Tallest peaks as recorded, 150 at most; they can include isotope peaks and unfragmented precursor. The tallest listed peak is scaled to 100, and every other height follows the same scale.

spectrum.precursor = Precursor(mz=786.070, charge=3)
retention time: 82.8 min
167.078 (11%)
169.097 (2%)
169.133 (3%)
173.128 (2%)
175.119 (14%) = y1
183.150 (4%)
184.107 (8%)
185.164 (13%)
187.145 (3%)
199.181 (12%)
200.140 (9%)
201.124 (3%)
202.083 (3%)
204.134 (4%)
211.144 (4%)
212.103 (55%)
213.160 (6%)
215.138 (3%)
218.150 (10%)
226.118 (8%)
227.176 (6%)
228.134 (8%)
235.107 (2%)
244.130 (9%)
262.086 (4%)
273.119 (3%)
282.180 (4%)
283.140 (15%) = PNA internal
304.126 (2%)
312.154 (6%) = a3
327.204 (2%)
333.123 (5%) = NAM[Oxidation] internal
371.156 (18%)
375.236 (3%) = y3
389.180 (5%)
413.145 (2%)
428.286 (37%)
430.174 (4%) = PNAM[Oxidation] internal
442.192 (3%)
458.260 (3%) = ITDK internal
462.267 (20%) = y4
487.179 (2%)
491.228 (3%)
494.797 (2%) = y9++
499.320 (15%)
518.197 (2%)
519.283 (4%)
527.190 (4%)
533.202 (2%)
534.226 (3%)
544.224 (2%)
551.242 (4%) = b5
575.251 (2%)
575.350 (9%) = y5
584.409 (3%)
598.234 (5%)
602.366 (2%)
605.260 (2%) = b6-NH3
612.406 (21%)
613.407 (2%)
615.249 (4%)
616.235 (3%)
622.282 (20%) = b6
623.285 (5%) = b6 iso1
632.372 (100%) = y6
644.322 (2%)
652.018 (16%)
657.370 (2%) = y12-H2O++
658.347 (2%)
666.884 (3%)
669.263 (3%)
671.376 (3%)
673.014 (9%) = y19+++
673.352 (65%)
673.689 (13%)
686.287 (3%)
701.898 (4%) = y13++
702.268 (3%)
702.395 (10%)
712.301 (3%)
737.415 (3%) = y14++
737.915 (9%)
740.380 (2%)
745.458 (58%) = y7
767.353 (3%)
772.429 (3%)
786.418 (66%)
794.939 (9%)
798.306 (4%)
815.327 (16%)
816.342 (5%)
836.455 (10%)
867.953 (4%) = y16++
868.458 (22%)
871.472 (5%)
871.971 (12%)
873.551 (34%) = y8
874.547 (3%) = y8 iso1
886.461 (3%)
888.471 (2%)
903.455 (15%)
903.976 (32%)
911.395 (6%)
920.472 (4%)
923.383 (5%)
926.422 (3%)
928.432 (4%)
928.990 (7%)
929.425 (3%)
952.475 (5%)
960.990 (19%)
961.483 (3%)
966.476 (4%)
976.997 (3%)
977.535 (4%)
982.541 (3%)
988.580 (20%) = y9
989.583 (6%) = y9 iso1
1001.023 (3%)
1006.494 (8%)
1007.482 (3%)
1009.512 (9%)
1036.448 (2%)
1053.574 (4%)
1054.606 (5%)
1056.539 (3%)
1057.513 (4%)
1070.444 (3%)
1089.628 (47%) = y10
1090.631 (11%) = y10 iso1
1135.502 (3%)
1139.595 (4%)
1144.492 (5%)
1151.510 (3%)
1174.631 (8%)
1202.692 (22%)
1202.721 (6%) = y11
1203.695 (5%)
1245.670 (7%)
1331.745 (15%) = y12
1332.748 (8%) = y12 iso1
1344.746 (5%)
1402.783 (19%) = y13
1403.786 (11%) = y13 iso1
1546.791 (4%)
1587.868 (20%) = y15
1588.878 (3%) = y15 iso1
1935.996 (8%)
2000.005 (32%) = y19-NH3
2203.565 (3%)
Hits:
1. [Gln->pyro-Glu]-QDLPNAM[Oxidation]NAAEITDKLGLSSLR (confidence 99%)
PTMs: cyclisation to pyroglutamate on the N-terminus and oxidation on M7
Molecular formula: C99H166N28O36S
Theoretical neutral mass: 2355.1740 Da
Source protein: ADP-ribosylation factor (SMACR_01609, A0A8S9A3R3)
Residues: 131-152
Protein's organism: Sordaria macrospora
Order not fixed by the main ion series: Q1-L3, P4-N5, S20-L21

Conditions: The sample material stems from Sordaria macrospora. Conditions of this sample: strain: R19027 (wild type); genotype: wild type; genome: PRJNA391581; material: mycelium; time: 7 days; medium: BMM liquid medium; method: trypsin digestion, pH 8. Digestion enzyme: trypsin.